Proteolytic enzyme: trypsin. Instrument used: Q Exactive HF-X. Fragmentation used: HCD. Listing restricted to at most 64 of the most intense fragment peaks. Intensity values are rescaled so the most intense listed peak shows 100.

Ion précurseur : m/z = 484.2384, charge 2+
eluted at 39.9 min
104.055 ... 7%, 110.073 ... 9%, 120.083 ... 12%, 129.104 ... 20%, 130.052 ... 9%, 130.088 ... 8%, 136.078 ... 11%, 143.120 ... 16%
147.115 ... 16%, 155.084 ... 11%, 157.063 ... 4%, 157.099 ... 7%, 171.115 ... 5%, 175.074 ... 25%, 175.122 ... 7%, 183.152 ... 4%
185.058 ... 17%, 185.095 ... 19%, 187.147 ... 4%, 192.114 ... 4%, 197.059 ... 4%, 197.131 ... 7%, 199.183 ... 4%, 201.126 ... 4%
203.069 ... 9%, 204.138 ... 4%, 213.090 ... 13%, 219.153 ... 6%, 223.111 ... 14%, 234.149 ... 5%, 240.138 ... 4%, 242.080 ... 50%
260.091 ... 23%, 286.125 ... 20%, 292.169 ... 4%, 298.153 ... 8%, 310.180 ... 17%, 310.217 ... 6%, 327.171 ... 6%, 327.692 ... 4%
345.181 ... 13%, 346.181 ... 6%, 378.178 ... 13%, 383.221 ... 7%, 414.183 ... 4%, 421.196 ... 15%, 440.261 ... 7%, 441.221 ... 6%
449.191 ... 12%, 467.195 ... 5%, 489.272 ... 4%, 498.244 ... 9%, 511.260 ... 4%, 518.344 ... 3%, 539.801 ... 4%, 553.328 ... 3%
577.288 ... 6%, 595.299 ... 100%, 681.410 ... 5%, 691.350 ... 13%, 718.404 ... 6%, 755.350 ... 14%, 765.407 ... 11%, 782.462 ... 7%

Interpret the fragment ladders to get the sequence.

The precursor m/z of 484.2384 at charge 2+ translates to a neutral mass of 966.462 Da.

We read the y series from the C-terminus, starting from water plus a proton (19.018):
y1 147.115: +128.097 = K
y2 310.180: +163.065 = Y
y3 441.221: +131.041 = M
y4 498.244: +57.023 = G
y5 595.299: +97.055 = P
y7 765.407: +170.108 = a gap that fits A + V, or G + L/I (order open)
From the end of the y ladder to the whole peptide (MH+): 202.06 = a gap that fits A + M, or D + S (order open)

b ladder, read from the N-terminal end, beginning with a proton (1.007):
b2 203.069: +202.062 = a gap that fits A + M, or D + S (order open)
b3 260.091: +57.022 = G

From b 260.091, y 595.299 and the neutral mass: 113.09 = L/I

Partial sequence: [gap 202.062]GLPGMYK. L is written for L/I.

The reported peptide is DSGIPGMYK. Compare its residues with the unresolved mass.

DS weighs 202.059, for the gap of 202.062.
The peptide's calculated mass is 966.448 Da.

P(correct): 0.99
Peak annotations: 104.055 imm M, 129.104 y1-H2O, 130.088 y1-NH3, 136.078 imm Y, 143.120 internal GI-CO, 147.115 y1, 155.084 internal PG, 171.115 internal GI, 175.074 a2, 185.058 b2-H2O, 203.069 b2, 242.080 b3-H2O, 260.091 b3, 286.125 internal PGM, 292.169 y2-H2O, 298.153 y5^2+, 310.180 y2, 346.181 y6-NH3^2+, 441.221 y3, 449.191 internal PGMY, 498.244 y4, 595.299 y5, 765.407 y7